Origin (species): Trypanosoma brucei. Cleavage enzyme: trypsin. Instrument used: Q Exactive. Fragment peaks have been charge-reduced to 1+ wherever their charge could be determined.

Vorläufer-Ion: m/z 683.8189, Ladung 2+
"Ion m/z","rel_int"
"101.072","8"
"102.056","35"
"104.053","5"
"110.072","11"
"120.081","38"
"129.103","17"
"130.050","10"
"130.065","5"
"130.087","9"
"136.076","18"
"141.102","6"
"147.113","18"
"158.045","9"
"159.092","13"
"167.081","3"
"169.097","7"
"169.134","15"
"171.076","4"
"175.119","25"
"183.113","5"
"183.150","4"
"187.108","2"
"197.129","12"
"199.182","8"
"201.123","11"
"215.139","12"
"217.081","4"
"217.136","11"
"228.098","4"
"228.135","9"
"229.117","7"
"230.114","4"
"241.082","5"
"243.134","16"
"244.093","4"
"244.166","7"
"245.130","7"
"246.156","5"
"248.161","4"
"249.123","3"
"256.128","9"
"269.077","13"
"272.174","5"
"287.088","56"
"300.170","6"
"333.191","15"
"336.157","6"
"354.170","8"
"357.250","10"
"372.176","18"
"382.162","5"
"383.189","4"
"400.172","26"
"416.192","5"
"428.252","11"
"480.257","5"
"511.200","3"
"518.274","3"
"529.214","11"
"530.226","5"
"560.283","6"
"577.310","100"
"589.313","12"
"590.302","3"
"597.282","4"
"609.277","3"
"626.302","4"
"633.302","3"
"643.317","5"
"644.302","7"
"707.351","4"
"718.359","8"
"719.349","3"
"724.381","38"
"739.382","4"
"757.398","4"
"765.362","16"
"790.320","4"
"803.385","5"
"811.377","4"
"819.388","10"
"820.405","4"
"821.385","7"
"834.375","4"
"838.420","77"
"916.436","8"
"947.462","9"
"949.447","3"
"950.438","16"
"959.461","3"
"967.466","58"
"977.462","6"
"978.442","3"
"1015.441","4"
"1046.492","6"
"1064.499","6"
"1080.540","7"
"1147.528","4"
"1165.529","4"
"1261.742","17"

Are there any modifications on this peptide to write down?
Yes. To be listed: formylation on the N-terminus.

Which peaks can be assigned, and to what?
- 175.119: y1 +R
- 246.156: y2 +A
- 333.191: y3 +S
- 480.257: y4 +F
- 577.310: y5 +P
- 724.381: y6 +F
- 838.420: y7 +N
- 967.466: y8 +E
- 1080.540: y9 +L
- 158.045: b1 +[Formyl]-E
- 287.088: b2 +E
- 400.172: b3 +L
- 529.214: b4 +E
- 790.320: b6 +NF
- 560.283: y5-NH3
- 707.351: y6-NH3
- 820.405: y7-H2O
- 821.385: y7-NH3
- 949.447: y8-H2O
- 950.438: y8-NH3
- 269.077: b2-H2O
- 382.162: b3-H2O
- 511.200: b4-H2O
- 130.050: a1
- 372.176: a3
- 215.139: int(EL-CO)
- 243.134: int(EL)
- 244.093: int(EN)
- 245.130: int(FP)
- 102.056: immonium E
- 120.081: immonium F

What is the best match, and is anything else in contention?
[Formyl]-EELENFPFSAR (confidence 0.85)

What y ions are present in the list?
y1, y2, y3, y4, y5, y6, y7, y8 and y9.

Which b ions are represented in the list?
b1, b2, b3, b4 and b6.

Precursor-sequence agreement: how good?
theoretical_mz=683.8173; error=+2.3 ppm.